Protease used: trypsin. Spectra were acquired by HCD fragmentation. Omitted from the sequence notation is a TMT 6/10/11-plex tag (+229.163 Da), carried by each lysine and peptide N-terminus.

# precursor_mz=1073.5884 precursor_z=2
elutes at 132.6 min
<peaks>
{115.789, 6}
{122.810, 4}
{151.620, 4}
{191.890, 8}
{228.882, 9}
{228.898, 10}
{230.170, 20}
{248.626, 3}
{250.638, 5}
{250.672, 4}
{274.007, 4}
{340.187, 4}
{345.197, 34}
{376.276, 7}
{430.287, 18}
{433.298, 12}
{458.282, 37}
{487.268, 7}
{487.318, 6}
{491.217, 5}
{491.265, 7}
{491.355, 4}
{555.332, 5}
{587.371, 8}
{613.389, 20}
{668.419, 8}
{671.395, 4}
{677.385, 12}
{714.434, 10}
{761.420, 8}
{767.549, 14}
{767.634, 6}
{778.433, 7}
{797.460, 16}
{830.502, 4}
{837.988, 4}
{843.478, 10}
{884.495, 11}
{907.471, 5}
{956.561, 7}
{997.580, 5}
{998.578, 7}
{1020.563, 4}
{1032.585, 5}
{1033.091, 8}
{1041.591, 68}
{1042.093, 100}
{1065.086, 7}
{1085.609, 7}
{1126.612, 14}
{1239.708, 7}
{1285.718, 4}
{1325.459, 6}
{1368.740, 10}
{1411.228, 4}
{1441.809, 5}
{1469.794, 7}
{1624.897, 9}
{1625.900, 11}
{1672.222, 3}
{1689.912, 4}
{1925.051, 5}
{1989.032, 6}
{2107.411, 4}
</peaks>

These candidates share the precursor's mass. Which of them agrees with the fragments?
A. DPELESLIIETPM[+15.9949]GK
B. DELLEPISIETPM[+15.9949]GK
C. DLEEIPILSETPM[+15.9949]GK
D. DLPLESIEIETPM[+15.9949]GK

D = DLPLESIEIETPM[+15.9949]GK.

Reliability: 0.99
Fragment assignments: precursor-CH4SO^2+ iso1 at 1042.093; precursor-CH4SO^2+ at 1041.591; b2 at 458.282; b1 at 345.197; y4-CH4SO at 613.389; intact tag at 230.170; a2 at 430.287; b5 at 797.460; b8 at 1126.612; y2 at 433.298; y4 at 677.385; y13-CH4SO iso1 at 1625.900; b6 at 884.495; y5-CH4SO at 714.434; y6-CH4SO at 843.478; b10 at 1368.740; y13-CH4SO at 1624.897; b4 at 668.419; y5 at 778.433; y1 at 376.276; precursor-NH3^2+ at 1065.086; b9 at 1239.708; y8-CH4SO at 1085.609; y7-CH4SO at 956.561; b7 iso1 at 998.578; b11 at 1469.794; b7 at 997.580; b3 at 555.332; y6 at 907.471; a11 at 1441.809; y10-CH4SO at 1285.718; y7 at 1020.563; int(PLE) at 340.187